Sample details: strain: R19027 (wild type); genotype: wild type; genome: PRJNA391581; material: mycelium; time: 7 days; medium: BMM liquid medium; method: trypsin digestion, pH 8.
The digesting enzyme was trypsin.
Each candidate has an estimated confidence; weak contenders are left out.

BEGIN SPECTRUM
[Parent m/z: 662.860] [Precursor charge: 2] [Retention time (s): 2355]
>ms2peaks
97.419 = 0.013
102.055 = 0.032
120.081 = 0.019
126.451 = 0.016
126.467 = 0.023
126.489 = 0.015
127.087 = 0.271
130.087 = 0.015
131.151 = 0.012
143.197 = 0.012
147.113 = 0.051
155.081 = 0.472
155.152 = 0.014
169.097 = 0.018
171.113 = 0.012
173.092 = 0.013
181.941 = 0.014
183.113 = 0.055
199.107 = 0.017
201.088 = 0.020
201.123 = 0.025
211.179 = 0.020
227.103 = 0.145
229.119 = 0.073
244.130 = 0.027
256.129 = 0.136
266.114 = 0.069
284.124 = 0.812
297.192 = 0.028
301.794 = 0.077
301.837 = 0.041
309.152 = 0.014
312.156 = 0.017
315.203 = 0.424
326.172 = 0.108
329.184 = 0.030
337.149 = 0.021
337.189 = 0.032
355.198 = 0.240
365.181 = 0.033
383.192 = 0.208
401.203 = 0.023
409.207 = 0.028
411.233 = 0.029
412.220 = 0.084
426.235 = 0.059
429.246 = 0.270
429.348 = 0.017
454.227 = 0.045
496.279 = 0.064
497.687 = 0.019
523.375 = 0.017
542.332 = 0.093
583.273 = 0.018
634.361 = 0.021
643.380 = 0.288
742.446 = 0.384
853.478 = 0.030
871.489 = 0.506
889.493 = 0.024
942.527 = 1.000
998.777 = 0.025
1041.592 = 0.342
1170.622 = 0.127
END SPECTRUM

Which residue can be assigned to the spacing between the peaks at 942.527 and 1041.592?
With a residue mass of 99.068, valine (V) matches the gap of 99.065.

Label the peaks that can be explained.
102.055 -> E immonium, 127.087 -> a2, 130.087 -> y1-17, 147.113 -> y1, 155.081 -> b2, 169.097 -> int. PA, 171.113 -> int. VA, 173.092 -> int. AE-28, 199.107 -> int. PE-28, 201.088 -> int. AE, 201.123 -> y2-17, 227.103 -> int. PE, 229.119 -> int. EV, 256.129 -> a3, 266.114 -> b3-18, 284.124 -> b3, 297.192 -> y3-18, 315.203 -> y3, 326.172 -> int. PEV, 329.184 -> int. TIN, 355.198 -> a4, 365.181 -> b4-18, 383.192 -> b4, 401.203 -> int. AEVT, 411.233 -> y4-18, 412.220 -> y4-17, 426.235 -> a5, 429.246 -> y4, 454.227 -> b5, 542.332 -> y5, 583.273 -> b6, 643.380 -> y6, 742.446 -> y7, 853.478 -> y8-18, 871.489 -> y8, 942.527 -> y9, 1041.592 -> y10

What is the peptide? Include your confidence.
GPEVAEVTINPAK
Confidence in the match: 99%
Other contenders: -

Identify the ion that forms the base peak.
m/z 942.527 corresponds to y9, i.e. the last 9 residues (AEVTINPAK), charge 1+.

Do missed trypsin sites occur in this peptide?
No missed sites.

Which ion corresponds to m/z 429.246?
Ion y4 is the peak at m/z 429.246: the last 4 residues (NPAK), charge 1+.